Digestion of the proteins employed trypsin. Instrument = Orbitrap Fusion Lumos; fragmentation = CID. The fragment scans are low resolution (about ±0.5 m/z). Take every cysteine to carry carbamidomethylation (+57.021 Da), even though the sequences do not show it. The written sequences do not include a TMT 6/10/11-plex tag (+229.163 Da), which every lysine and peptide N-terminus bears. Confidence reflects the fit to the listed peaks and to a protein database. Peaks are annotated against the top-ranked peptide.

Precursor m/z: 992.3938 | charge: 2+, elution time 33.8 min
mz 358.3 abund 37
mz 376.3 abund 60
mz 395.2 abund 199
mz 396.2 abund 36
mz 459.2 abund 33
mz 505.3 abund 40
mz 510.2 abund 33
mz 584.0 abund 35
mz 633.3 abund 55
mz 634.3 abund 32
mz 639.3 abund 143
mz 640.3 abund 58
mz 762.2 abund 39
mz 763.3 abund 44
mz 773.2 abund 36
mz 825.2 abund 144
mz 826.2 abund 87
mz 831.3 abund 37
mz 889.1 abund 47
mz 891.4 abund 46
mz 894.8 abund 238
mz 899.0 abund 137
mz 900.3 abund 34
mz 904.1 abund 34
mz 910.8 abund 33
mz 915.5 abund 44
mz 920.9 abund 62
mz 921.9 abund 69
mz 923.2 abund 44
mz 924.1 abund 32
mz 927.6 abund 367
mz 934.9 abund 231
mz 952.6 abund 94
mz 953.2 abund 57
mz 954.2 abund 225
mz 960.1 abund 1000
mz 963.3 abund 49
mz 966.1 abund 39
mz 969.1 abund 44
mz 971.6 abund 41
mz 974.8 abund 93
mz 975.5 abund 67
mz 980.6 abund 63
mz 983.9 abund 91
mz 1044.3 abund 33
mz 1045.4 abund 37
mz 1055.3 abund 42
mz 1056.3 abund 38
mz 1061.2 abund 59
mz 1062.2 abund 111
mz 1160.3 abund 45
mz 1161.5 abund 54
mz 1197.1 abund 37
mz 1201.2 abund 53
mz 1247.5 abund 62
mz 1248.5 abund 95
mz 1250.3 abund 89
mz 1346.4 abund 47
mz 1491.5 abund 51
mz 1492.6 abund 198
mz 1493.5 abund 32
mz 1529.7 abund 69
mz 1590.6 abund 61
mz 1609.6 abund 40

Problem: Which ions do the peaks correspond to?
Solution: 358.3: b(1)+ | 395.2: y(3)+ | 396.2: y(3)+ M+1 | 505.3: b(2)+ | 510.2: y(4)+ | 633.3: b(3)+ | 639.3: y(5)+ | 640.3: y(5)+ M+1 | 762.2: b(4)+ | 825.2: y(7)+ | 826.2: y(7)+ M+1 | 831.3: b(5)-H3PO4+ | 1044.3: b(6)+ | 1055.3: y(9)+ | 1247.5: b(9)-H3PO4+ | 1491.5: b(11)-H3PO4+ | 1609.6: y(13)-NH3+

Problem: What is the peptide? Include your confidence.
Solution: QFQES[Phospho]DDADEDYGR
Confidence: 0.99

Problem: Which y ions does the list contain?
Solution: y3, y4, y5, y7 and y9.